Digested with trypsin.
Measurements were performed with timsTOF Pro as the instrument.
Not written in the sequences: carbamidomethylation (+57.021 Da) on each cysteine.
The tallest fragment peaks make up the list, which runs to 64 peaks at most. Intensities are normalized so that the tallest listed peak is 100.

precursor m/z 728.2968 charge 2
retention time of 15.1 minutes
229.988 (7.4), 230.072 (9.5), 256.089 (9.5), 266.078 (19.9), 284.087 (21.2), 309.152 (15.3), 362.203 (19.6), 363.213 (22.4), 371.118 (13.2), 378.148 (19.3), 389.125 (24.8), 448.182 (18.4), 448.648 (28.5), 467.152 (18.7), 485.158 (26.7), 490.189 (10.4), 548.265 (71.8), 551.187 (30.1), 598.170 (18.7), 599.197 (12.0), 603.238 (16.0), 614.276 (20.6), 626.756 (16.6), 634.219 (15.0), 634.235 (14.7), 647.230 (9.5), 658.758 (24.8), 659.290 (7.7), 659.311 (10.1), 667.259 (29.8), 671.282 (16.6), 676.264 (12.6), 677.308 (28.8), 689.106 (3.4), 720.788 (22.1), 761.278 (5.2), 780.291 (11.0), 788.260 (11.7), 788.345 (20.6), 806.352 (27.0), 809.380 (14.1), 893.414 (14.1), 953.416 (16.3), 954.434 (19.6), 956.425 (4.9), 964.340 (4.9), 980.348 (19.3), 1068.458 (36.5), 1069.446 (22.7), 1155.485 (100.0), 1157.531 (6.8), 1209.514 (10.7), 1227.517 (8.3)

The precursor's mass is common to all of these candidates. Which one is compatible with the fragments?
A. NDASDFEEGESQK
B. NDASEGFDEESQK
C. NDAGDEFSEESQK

A fits best. b and y ions matched in the spectrum: 8 for A, 4 for B and 3 for C.

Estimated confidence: 99%
Peak annotations:
362.203 → y3 +SQK
548.265 → y5 +GE
677.308 → y6 +E
806.352 → y7 +E
953.416 → y8 +F
1068.458 → y9 +D
1155.485 → y10 +S
671.282 → y12 2+ +DA
659.290 → y6-H2O
788.345 → y7-H2O
1209.514 → y11-NH3
284.087 → b3-NH3
371.118 → b4-NH3
485.158 → b5-H2O
761.278 → b7-H2O